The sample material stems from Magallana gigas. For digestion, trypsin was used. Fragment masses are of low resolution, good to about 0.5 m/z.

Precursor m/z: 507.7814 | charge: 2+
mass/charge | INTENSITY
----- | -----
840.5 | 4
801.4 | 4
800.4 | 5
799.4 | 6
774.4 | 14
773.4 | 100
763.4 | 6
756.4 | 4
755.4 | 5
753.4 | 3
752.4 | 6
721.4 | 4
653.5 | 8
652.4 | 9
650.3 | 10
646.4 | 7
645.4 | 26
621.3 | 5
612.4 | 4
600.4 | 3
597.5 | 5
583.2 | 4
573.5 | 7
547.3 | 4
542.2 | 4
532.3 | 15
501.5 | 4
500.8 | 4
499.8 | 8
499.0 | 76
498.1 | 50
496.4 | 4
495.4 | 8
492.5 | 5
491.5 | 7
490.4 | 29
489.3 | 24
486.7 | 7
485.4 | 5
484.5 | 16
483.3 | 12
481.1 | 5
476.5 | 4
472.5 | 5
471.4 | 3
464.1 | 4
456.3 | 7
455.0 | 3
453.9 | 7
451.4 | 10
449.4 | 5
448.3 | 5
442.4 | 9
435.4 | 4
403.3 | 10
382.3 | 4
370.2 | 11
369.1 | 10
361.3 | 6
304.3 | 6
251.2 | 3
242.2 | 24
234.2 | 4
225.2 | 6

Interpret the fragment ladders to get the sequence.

For the precursor at m/z 507.7814 in charge state 2+, the neutral mass is 1013.548 Da.

From the C-terminus, the y series, with water plus one proton (19.018) as its origin:
y2 304.3: +285.3 = possibly E + R, or V + W
y3 403.3: +99.0 = V
y4 532.3: +129.0 = E
y5 645.4: +113.1 = L/I
y6 773.4: +128.0 = K/Q
What remains between the final y ion and the whole peptide (MH+)? 241.2 = possibly K/Q + L/I

b ions, from the N-terminus, starting at a proton (1.007):
b2 242.2: +241.2 = possibly K/Q + L/I
b3 370.2: +128.0 = K/Q
b4 483.3: +113.1 = L/I
b5 612.4: +129.1 = E
b7 840.5: +228.1 = possibly D + L/I, or E + V, or M + P, or N + N
From the final b ion to the whole peptide (MH+ minus water): 156.0 = R

Between the cleavages of b 840.5 and y 304.3, by the precursor mass: 129.2 = E

Result: (241.2 Da)(K/Q)LEVER, incomplete where a mass is shown. Mass does not tell L from I, so L stands for either.

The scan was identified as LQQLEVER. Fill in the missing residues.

- LQ: calculated 241.143, observed 241.2
Peptide mass: 1013.551 Da (calculated).

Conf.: secure, 99%
Ion assignments:
y2 +ER 304.3
y3 +V 403.3
y4 +E 532.3
y5 +L 645.4
y6 +Q 773.4
y7^2 +Q 451.4
b2 +LQ 242.2
b3 +Q 370.2
b4 +L 483.3
b5 +E 612.4
b7 +VE 840.5
y6-H2O 755.4
y7-H2O^2 442.4
b2-NH3 225.2
p-H2O^2 499.0
y5 M+1 646.4
y6 M+1 774.4